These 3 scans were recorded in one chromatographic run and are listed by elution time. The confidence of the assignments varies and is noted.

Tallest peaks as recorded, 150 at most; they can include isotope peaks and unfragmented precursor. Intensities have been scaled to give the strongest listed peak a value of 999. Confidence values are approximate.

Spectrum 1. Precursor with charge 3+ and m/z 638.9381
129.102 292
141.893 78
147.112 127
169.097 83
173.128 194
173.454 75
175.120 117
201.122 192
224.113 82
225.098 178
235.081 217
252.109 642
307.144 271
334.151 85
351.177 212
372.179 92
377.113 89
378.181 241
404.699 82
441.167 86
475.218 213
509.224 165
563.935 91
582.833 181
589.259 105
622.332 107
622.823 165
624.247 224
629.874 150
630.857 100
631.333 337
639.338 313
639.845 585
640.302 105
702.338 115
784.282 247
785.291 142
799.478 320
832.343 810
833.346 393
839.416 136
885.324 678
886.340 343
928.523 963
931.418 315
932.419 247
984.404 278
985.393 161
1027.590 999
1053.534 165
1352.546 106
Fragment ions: 129.102 y1-H2O, 147.112 y1, 169.097 b2-NH3, 307.144 y2, 377.113 TC(+57.02)D internal, 378.181 y3, 475.218 b5, 509.224 y4, 589.259 b6, 624.247 y5, 784.282 y6, 785.291 y6 13C, 832.343 b8, 833.346 b8 13C, 885.324 y7, 931.418 b9, 932.419 b9 13C, 984.404 y8
Likeliest peptide: KGSSN(+0.98)NQDVVTC(+57.02)DMAC(+57.02)K
How sure: 80%
Next best: KGSSNN(+0.98)QDVVTC(+57.02)DMAC(+57.02)K 10%
The peaks do not settle the modification site.
From protein: Transmembrane protein 214 (TMEM214, Q6NUQ4)

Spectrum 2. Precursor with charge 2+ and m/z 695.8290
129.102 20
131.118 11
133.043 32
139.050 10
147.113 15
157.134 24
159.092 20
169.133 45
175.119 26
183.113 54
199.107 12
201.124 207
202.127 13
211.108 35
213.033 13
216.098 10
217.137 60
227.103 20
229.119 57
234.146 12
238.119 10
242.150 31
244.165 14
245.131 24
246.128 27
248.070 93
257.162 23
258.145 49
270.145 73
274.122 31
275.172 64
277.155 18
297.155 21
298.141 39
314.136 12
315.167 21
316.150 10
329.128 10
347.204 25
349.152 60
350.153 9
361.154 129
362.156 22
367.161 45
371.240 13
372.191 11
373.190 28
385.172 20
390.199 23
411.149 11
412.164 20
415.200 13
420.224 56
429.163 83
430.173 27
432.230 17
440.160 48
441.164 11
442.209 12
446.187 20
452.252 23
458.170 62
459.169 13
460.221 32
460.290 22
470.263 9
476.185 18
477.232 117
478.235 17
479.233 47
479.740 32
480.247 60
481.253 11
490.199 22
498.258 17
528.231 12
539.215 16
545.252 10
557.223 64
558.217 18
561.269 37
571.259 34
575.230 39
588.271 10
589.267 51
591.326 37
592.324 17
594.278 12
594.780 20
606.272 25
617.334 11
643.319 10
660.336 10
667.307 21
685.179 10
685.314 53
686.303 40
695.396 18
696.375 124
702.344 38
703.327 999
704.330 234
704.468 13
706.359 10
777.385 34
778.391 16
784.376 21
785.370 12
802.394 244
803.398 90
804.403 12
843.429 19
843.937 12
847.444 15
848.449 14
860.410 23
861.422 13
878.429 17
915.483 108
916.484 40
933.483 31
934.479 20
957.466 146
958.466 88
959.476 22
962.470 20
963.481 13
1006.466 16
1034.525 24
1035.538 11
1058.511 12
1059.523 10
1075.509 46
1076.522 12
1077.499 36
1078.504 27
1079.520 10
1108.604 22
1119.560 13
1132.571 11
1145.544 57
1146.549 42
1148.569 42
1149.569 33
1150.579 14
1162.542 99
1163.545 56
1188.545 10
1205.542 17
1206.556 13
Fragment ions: 129.102 y1-H2O, 133.043 Imm-C(cam), 147.113 y1, 199.107 PE-CO internal, 201.124 a2, 202.127 a2 13C, 211.108 b2-H2O, 227.103 PE internal, 229.119 b2, 246.128 C(+57.02)L-CO internal, 248.070 SC(+57.02) internal, 257.162 y2-H2O, 258.145 y2-NH3, 274.122 C(+57.02)L internal, 275.172 y2, 298.141 b3-H2O, 314.136 PES internal, 316.150 b3, 361.154 SC(+57.02)L internal, 362.156 SC(+57.02)L internal 13C, 372.191 y3-H2O, 373.190 C(+57.02)LV internal, 390.199 y3, 429.163 PESN(+0.98) internal, 458.170 b4-H2O, 459.169 b4-H2O 13C, 460.221 VSC(+57.02)L internal, 476.185 b4, 477.232 y4, 478.235 y4 13C, 557.223 PESN(+0.98)Q internal, 561.269 a5, 571.259 b5-H2O, 589.267 b5, 606.272 y5, 685.314 y6-H2O, 686.303 y6-NH3, 703.327 y6, 704.330 y6 13C, 785.370 y7-NH3, 802.394 y7, 803.398 y7 13C, 804.403 y7 13C2, 915.483 y8, 916.484 y8 13C, 1075.509 y9, 1076.522 y9 13C, 1162.542 y10, 1163.545 y10 13C
Likeliest peptide: EVSC(+57.02)LVPESN(+0.98)QK
How sure: 99%
Precursor error: -0.8 ppm; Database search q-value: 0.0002; From protein: S-adenosylmethionine-dependent nucleotide dehydratase RSAD2 (RSAD2, Q8WXG1)

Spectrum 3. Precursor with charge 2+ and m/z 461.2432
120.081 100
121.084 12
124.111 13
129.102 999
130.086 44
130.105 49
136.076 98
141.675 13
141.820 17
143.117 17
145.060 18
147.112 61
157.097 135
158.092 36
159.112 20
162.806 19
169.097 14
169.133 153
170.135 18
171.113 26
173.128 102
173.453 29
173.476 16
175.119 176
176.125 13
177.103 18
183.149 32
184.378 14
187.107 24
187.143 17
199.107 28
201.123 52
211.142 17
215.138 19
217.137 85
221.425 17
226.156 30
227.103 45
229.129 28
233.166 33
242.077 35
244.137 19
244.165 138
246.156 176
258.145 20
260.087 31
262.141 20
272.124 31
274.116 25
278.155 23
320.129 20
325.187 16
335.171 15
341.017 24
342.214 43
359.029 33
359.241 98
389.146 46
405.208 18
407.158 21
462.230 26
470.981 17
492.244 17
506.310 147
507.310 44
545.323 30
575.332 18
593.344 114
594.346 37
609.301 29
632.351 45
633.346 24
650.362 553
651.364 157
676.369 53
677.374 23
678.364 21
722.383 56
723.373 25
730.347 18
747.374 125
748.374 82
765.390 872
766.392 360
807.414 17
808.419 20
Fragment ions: 120.081 Imm-F, 121.084 Imm-F 13C, 129.102 a2, 130.105 a2 13C, 145.060 GS internal, 157.097 b2, 158.092 y1-NH3, 175.119 y1, 176.125 y1 13C, 229.129 y2-NH3, 242.077 DGS-H2O internal, 246.156 y2, 260.087 DGS internal, 272.124 b3, 342.214 y3-NH3, 359.241 y3, 407.158 DGSF internal, 506.310 y4, 507.310 y4 13C, 575.332 y5-H2O, 593.344 y5, 594.346 y5 13C, 632.351 y6-H2O, 650.362 y6, 651.364 y6 13C, 747.374 b8, 748.374 b8 13C, 765.390 y7, 766.392 y7 13C
Likeliest peptide: GVDGSFLAR
How sure: 99%
Precursor error: +0.3 ppm; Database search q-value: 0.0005; From protein: Tyrosine-protein phosphatase non-receptor type 11 (PTPN11, Q06124)

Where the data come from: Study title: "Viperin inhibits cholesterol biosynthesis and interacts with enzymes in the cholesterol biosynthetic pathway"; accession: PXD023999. Organism(s): Homo sapiens. Recorded for this sample: strain: HEK293T; material: cells; genotype: 3x-FLAG-viperin overexpression; treatment: anti-FLAG pull-down; extract: anti-FLAG immunoprecipitation. The proteins were cleaved with trypsin. Instrument used: Orbitrap Fusion. Fragmentation used: HCD.